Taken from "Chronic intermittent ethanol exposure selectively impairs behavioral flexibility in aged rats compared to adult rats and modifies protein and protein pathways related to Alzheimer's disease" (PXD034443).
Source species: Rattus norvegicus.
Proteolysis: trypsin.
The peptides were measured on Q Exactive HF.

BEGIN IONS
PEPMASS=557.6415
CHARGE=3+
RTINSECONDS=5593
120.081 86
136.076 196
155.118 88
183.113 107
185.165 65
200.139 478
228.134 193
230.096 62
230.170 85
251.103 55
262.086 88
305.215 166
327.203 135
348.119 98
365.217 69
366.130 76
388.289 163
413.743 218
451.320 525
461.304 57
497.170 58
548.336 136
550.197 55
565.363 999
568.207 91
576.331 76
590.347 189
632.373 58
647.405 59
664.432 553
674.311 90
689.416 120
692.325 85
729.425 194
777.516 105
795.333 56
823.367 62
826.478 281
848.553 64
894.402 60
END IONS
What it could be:
* NLVDSYMAIVNK(+304.21): 99%
PTMs: a TMTpro tag on K12
Calculated mass: 1669.9034 Da
Mass error: -0.4 ppm
Share of listed intensity explained: 65%
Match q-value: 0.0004
Taxon: Rattus norvegicus
Residues the ladder does not order: N1-L2, D4-Y6
Annotated peaks: 136.076 is imm(Y); 200.139 is a2+; 228.134 is b2+; 251.103 is internal SY; 305.215 is tag ion; 327.203 is b3+; 348.119 is internal DSY-H2O; 366.130 is internal DSY; 451.320 is y1+; 497.170 is internal DSYM; 548.336 is y2-NH3+; 565.363 is y2+; 647.405 is y3-NH3+; 664.432 is y3+; 674.311 is b6-H2O+; 692.325 is b6+; 777.516 is y4+; 823.367 is b7+; 848.553 is y5+; 894.402 is b8+